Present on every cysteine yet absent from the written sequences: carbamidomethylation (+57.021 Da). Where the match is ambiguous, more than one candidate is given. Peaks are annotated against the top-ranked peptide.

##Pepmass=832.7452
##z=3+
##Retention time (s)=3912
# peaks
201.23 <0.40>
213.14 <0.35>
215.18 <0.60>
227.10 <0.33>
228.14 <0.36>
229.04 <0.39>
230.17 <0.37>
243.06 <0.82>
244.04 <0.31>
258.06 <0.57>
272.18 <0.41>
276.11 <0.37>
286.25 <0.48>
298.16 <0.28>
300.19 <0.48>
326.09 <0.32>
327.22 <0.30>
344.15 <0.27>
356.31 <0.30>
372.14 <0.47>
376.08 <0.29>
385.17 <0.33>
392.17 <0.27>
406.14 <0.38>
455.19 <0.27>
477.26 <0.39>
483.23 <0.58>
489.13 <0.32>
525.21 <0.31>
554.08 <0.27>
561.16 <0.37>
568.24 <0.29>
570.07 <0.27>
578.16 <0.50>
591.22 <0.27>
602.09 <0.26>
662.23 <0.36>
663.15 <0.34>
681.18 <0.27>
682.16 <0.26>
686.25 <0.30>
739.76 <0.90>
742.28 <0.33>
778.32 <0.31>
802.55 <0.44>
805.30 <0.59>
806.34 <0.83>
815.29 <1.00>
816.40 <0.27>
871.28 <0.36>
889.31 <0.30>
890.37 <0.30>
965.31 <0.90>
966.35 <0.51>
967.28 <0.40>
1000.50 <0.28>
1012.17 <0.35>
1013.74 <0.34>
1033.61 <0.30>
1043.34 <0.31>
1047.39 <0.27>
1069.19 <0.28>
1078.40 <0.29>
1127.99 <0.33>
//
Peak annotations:
228.14 y2-H2O
258.06 a2
286.25 b2
406.14 y3
477.26 y4
578.16 y5
739.76 y13^2
805.30 y7
889.31 b7
965.31 y8
966.35 y8 iso1
1000.50 b8-H2O
1078.40 y9
What it could be:
#1 VWFTELLEPDTSICNLTACVK, confident, 99%
Formula: C111H174N26O35S2 | Precursor error: +2.5 ppm | Intensity explained: 25% | Backbone bonds with an ion: 9 of 20 | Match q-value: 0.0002 | Observed mass: 2495.214 Da

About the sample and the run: Sampled organism(s): Bacillus subtilis subsp. subtilis NCIB 3610 = ATCC 6051 = DSM 10. Conditions of this sample: strain: NCIB 3610; material: pellicle biofilm cells; time: 28 h. Protease used: trypsin. Fragmentation method: HCD. Low-resolution MS/MS; allow 0.5 m/z on fragment masses.